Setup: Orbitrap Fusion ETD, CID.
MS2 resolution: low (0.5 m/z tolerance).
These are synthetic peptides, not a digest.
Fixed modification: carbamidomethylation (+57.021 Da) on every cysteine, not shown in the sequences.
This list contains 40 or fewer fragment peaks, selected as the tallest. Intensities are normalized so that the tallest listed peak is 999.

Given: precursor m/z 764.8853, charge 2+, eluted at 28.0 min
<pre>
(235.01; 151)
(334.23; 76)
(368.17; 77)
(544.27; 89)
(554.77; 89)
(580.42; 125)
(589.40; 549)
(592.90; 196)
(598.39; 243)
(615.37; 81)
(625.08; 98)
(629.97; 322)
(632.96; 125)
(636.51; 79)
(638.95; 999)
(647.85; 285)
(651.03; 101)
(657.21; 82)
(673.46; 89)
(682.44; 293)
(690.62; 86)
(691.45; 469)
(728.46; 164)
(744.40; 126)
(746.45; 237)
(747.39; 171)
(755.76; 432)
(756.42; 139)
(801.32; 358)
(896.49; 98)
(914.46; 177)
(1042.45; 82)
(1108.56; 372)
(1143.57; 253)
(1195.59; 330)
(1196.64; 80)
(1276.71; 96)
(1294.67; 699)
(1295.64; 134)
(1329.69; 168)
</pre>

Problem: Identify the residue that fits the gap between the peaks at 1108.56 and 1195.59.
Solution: The gap is 87.03, which matches serine (S), residue mass 87.03.

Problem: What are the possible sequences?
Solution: AQSVTQLGSHVSVSE (high, 99%)

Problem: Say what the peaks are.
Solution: 235.01 y2 | 334.23 y3 | 368.17 b4-H2O | 554.77 b11++ | 598.39 b12++ or b6-NH3 | 615.37 b6 | 647.85 b13++ | 657.21 y6 | 691.45 b14++ | 728.46 b7 | 744.40 y7 | 755.76 prec-H2O++ | 801.32 y8 | 896.49 y9-H2O | 914.46 y9 | 1042.45 y10 | 1108.56 b11 | 1143.57 y11 | 1195.59 b12 | 1196.64 b12 isotope | 1276.71 b13-H2O | 1294.67 b13 | 1295.64 b13 isotope | 1329.69 y13

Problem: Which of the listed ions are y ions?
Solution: y2, y3, y6, y7, y8, y9, y10, y11 and y13.

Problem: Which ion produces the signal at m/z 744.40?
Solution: That peak, m/z 744.40, is y7: the last 7 residues (SHVSVSE), charge 1+.

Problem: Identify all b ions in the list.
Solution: b6, b7, b11, b12, b13 and b14.